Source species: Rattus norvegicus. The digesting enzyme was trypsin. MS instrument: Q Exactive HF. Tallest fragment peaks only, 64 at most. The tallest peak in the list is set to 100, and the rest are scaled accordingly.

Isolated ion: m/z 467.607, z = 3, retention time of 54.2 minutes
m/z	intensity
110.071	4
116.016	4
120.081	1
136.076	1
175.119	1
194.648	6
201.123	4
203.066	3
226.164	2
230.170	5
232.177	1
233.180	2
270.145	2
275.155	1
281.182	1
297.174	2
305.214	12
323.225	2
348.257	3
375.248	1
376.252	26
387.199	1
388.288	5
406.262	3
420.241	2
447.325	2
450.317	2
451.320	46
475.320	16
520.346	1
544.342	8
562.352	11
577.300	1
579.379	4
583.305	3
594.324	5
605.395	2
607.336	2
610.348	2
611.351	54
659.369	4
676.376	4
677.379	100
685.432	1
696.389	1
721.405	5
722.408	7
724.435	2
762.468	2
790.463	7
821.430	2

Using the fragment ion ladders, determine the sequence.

Neutral mass 1399.799 Da (precursor m/z 467.607, 3+).

y series, read from the C-terminus, starting from water plus a proton (19.018):
y1 451.320: +432.302 = K(+304.21)
y2 611.351: +160.031 = C(+57.02)
y3 724.435: +113.084 = L/I
End of the y ladder to MH+: 676.37 = a gap consistent with W + W, after taking off the terminal +304.21

b series (read from the N-terminus; start 1.007, a proton):
b1 376.252: +375.245 = A with the terminal +304.21
b2 475.320: +99.068 = V
b3 562.352: +87.032 = S
b4 677.379: +115.027 = D
b5 790.463: +113.084 = L/I
From the final b ion to the full peptide (MH+, water subtracted): 592.33 = a gap that fits C(+57.02) + K(+304.21) (order open)

The matching peptide is (+304.21)-AVSDIC(+57.02)K(+304.21); 1399.799 Da is its calculated mass. Caveat: nothing in these steps tells L from I.

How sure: 99%
Fragment assignments: {"int(SD)": 203.066, "y1(2+)": 226.164, "intact tag": 305.214, "a1": 348.257, "b1": 376.252, "a2": 447.325, "y1": 451.320, "b2": 475.320, "b3-18": 544.342, "b3": 562.352, "y2-17": 594.324, "y2": 611.351, "b4-18": 659.369, "b4": 677.379, "y3": 724.435, "a5": 762.468, "b5": 790.463}